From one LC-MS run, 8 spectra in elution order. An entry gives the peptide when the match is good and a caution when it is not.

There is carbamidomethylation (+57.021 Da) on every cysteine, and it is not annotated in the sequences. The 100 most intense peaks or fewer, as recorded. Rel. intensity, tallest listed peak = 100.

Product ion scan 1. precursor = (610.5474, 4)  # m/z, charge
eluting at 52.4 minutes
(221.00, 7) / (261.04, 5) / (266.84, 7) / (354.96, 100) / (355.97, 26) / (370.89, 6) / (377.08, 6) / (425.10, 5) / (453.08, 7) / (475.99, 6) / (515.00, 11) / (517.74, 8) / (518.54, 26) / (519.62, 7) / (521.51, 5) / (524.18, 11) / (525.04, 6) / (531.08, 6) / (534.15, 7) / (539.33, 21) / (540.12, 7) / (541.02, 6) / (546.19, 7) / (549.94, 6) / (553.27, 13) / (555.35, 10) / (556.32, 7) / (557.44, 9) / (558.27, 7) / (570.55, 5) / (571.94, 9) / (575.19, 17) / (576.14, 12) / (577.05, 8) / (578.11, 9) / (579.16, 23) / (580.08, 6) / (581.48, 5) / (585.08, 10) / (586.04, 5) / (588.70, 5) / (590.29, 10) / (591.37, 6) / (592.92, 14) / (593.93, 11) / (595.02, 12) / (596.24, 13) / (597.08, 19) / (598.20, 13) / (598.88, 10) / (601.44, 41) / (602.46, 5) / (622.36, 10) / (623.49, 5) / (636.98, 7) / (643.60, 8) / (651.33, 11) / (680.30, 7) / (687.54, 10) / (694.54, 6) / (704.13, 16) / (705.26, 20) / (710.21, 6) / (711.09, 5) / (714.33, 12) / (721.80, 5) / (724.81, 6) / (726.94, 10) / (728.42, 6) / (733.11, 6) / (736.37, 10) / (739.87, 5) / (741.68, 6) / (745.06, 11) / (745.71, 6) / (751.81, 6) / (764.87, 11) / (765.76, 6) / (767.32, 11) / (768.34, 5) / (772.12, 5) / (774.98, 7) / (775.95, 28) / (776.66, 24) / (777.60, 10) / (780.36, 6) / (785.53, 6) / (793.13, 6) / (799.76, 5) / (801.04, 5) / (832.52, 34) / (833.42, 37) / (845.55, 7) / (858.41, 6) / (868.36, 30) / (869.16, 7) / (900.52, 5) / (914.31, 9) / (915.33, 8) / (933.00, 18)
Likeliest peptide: IQ(deam)HELEEAEERADIAESQVNK
Reliability: 85%
Mods: deamidation on Q2
Precursor mass error: +1.8 ppm
Peak labels:
575.19 → y5
622.36 → b5
623.49 → b5 iso1
745.06 → y13^2
776.66 → b13^2
832.52 → b14^2
868.36 → b15^2
933.00 → b16^2

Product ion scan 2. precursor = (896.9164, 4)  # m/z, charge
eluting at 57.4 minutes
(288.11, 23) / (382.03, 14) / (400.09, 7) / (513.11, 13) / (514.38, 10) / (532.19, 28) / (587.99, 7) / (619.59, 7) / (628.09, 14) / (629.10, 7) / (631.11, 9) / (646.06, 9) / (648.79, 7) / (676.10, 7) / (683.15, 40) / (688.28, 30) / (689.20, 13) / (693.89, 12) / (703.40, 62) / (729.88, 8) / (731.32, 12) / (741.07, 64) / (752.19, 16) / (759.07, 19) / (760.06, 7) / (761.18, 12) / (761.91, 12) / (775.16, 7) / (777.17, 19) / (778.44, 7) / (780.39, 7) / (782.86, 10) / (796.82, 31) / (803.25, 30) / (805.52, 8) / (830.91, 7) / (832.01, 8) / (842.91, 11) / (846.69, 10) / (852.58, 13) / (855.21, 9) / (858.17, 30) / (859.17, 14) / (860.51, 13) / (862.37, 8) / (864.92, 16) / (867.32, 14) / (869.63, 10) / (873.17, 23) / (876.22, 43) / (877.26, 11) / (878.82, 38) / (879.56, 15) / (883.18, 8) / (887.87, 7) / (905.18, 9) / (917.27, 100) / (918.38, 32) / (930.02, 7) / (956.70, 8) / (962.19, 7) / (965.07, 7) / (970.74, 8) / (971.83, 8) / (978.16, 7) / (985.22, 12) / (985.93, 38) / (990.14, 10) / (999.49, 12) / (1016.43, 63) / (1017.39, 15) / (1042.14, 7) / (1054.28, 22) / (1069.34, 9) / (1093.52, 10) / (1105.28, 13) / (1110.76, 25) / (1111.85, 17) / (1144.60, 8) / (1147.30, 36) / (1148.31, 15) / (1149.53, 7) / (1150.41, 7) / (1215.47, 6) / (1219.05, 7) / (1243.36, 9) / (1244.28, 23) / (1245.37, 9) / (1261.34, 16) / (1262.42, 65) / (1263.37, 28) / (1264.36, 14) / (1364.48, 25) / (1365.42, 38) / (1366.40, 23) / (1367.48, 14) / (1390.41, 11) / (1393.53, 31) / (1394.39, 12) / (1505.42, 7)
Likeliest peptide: RESEKENYLSEHCPPLHIPGSMSEVQ(deam)ELCK
Reliability: 40%
Peak labels:
619.59 → b15^3
683.15 → b11^2 or y12^2
759.07 → b6 or y6-H2O
777.17 → y6
832.01 → b13^2
855.21 → b7-H2O
864.92 → y15^2 or b22^3
873.17 → b7
962.19 → y17^2
985.22 → b16^2
1042.14 → y18^2
1054.28 → b17^2
1093.52 → b28^3
1110.76 → b18^2 or y19^2
1365.42 → y12 or b11

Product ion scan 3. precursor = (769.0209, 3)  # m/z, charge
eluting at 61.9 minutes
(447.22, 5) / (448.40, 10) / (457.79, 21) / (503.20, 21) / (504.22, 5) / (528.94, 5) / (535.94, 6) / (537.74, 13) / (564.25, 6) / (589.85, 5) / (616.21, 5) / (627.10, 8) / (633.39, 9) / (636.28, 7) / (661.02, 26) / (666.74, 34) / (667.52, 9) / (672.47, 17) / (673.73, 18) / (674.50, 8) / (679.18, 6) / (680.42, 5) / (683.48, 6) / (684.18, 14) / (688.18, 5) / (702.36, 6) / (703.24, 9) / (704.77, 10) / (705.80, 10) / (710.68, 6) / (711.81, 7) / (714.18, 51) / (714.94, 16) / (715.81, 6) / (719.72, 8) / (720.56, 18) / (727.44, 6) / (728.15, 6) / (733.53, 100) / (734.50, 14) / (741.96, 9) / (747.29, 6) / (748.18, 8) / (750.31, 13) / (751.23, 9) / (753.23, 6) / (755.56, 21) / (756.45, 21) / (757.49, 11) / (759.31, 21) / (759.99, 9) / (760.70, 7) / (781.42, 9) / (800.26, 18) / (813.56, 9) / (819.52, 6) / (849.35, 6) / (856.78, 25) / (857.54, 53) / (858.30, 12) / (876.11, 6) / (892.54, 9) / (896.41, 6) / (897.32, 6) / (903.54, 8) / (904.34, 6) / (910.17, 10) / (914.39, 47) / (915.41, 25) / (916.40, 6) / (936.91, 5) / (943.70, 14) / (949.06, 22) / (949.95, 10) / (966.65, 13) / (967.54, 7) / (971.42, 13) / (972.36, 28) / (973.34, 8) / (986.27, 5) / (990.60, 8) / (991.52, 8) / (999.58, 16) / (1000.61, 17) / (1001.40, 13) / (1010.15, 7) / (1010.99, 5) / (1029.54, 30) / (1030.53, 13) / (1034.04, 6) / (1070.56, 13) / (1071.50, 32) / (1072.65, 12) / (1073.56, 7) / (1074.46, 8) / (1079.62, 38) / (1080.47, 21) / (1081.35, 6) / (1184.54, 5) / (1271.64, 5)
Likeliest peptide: CSGN(deam)GGGDVHQGFQSLLTEVNK
Reliability: 60%
Not ruled out: CSGNGGGDVHQ(deam)GFQSLLTEVNK 25%
The site of the modification is ambiguous.
Peak labels for the leading candidate:
535.94 → b11^2
564.25 → b12^2
688.18 → b8-H2O
703.24 → y6
903.54 → y8
943.70 → y18^2
1029.54 → y20^2
1070.56 → b11

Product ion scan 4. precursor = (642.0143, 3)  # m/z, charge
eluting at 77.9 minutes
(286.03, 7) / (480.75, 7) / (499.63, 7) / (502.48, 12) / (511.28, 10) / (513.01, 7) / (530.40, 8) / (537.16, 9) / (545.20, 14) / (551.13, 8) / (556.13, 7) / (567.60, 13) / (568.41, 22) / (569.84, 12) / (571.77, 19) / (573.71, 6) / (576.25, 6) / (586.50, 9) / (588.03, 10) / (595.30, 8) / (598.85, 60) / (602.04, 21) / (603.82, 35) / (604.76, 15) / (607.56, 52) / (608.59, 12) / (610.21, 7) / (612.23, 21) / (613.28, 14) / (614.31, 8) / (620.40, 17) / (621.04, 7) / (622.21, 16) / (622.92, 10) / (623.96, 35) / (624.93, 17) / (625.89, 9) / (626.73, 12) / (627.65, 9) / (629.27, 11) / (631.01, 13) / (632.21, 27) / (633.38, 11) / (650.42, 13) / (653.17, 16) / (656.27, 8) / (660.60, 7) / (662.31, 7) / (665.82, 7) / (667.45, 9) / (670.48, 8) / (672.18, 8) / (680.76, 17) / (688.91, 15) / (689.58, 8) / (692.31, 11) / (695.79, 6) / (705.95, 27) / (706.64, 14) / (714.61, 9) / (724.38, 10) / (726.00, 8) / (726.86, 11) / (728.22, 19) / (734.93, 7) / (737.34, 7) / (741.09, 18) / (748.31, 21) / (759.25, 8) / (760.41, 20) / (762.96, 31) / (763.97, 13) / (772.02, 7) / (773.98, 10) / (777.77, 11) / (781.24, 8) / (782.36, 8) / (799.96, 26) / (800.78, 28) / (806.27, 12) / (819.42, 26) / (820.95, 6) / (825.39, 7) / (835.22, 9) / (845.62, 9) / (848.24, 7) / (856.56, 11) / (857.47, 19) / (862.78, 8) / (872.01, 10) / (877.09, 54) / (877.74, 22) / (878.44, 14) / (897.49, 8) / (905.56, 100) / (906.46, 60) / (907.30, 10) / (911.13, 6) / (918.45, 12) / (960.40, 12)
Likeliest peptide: LGDLNYLIYVFPDRPK selected as M+1
Reliability: 90%
Mods: none
Peak labels:
286.03 → b3
511.28 → y8^2
612.23 → y5
705.95 → y11^2
759.25 → y6
819.42 → y13^2
877.09 → y14^2
905.56 → y15^2

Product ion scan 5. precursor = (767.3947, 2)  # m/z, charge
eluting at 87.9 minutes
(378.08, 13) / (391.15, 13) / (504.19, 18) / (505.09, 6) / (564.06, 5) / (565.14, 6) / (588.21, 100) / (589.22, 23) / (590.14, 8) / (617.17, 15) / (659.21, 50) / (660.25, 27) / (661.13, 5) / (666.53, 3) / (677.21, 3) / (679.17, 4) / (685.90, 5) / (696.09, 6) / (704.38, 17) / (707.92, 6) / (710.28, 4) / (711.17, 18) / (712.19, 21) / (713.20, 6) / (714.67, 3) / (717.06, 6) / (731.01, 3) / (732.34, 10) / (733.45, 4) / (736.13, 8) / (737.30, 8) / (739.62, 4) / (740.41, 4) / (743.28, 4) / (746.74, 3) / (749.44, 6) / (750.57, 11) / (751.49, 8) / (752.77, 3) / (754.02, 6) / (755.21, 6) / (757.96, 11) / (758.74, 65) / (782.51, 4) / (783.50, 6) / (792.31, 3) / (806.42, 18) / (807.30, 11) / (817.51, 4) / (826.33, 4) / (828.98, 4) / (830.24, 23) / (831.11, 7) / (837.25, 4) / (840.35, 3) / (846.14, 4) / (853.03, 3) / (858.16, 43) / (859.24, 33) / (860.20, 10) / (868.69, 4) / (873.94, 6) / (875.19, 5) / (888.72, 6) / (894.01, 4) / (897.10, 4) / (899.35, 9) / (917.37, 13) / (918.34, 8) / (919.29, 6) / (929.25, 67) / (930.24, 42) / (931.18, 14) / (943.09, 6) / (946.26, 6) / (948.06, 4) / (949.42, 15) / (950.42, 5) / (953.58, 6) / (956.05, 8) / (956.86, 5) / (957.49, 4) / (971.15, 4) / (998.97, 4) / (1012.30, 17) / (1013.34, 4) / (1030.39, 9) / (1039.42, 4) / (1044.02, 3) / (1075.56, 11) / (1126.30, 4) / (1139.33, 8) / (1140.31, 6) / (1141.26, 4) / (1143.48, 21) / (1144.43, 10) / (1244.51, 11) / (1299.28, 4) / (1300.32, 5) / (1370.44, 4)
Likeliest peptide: DVMLEELSLLTN(deam)R
Reliability: 98%
Mods: deamidation on N12
Precursor mass error: -0.5 ppm
Peak labels:
391.15 → y3
504.19 → y4
505.09 → y4 iso1
588.21 → b5
589.22 → b5 iso1
617.17 → y5
704.38 → y6
758.74 → precursor-H2O^2
830.24 → b7
831.11 → b7 iso1
899.35 → b8-H2O
917.37 → b8
918.34 → b8 iso1
1030.39 → b9
1075.56 → y9
1143.48 → b10
1144.43 → b10 iso1
1244.51 → b11

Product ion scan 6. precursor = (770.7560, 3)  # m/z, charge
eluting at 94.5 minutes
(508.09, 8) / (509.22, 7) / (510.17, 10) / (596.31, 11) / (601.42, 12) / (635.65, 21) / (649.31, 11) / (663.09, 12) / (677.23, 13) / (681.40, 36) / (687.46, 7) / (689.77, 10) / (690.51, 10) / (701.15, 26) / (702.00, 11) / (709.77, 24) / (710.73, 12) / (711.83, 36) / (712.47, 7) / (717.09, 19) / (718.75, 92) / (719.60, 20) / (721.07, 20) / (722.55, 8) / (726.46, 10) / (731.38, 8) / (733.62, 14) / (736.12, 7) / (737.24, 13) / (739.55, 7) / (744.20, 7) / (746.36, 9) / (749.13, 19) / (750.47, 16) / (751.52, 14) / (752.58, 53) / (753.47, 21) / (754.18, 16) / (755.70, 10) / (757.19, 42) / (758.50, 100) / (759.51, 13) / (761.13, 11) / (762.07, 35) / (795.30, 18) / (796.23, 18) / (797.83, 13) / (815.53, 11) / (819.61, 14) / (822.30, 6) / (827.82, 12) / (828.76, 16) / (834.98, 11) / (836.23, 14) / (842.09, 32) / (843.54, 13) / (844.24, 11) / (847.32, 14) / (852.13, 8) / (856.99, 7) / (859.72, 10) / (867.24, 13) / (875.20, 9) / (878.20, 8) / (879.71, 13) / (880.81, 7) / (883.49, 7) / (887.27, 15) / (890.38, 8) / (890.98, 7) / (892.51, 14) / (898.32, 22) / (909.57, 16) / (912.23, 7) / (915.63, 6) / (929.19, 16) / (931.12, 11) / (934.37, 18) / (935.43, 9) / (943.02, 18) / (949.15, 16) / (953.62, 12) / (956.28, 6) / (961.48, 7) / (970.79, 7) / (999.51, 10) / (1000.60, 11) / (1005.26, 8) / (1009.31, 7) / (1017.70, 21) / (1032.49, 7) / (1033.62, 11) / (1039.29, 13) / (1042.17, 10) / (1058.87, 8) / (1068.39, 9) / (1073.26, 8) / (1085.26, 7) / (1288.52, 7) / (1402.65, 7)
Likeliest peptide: DILATLGHPLVTGLLDQFETR selected as M+1
Reliability: 50%
Not ruled out: IFGYPVGIIGNNGVLFSESAKK 25%
Peak labels for the leading candidate:
687.46 → y12-H2O^2
795.30 → y6
815.53 → b16^2
842.09 → y15^2
879.71 → b17^2
949.15 → y17^2
1017.70 → b19^2
1068.39 → b20^2

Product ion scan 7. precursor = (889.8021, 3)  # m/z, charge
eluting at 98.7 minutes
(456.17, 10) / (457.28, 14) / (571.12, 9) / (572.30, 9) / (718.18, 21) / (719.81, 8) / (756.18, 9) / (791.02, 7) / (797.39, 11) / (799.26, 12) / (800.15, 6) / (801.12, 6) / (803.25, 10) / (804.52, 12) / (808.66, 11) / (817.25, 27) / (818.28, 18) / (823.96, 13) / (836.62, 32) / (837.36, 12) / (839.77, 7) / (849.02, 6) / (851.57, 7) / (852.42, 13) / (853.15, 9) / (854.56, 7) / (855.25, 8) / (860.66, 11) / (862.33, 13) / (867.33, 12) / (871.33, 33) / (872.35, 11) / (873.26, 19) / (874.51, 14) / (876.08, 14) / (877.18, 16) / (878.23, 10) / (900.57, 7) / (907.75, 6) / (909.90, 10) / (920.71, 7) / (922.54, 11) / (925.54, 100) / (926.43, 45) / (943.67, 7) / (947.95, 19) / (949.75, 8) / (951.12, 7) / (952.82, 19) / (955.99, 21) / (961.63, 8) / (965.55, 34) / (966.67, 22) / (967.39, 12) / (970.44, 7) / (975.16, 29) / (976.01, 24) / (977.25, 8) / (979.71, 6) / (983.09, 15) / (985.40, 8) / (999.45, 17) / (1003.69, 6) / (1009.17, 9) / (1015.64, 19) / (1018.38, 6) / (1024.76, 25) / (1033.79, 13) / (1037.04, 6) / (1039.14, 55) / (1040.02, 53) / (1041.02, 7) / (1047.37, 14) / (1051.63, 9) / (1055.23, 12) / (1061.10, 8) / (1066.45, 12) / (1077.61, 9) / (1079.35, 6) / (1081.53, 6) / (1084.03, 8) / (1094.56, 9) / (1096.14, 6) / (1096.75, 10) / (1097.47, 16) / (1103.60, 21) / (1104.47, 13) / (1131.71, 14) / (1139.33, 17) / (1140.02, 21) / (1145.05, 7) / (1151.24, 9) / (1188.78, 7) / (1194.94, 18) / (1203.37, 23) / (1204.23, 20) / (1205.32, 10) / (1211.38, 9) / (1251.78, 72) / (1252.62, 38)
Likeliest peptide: FIEAEQVPELEAVLHLVIASSDTR selected as M+1
Reliability: 55%
Peak labels:
756.18 → y14^2
877.18 → y16^2
909.90 → b16^2
925.54 → y17^2
943.67 → y9-H2O
961.63 → y9
975.16 → y18^2
1039.14 → y19^2
1051.63 → b19^2
1081.53 → y10-NH3
1103.60 → y20^2

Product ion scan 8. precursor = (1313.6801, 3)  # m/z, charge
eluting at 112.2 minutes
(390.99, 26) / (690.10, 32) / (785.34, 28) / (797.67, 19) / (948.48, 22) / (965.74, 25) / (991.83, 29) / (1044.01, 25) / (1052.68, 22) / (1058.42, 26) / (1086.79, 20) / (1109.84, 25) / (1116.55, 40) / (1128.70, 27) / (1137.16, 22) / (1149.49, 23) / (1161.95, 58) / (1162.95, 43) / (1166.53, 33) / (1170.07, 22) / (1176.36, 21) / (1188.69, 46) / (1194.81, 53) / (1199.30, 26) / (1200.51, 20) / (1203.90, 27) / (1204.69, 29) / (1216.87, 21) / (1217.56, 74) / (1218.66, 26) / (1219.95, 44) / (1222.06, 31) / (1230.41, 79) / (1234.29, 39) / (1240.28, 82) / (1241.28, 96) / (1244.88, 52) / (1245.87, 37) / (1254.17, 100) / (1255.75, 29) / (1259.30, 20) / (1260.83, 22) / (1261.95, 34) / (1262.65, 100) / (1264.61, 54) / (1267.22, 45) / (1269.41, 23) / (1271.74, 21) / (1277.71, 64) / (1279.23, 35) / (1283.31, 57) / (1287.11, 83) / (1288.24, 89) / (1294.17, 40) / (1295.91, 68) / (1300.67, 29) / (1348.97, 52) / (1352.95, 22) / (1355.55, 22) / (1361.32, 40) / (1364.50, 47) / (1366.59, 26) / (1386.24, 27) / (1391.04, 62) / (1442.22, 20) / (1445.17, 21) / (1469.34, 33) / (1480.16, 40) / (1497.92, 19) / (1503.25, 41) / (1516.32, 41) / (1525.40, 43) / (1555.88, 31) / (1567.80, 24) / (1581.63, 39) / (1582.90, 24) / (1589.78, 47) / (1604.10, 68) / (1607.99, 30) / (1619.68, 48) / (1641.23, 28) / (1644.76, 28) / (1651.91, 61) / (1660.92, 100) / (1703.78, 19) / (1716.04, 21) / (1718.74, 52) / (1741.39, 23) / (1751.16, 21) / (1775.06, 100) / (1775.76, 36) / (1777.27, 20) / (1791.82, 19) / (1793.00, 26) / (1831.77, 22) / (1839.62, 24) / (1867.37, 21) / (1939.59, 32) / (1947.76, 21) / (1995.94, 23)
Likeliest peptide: unknown

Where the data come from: enzyme=trypsin. Fragmentation by CID. Fragment masses are of low resolution, good to about 0.5 m/z.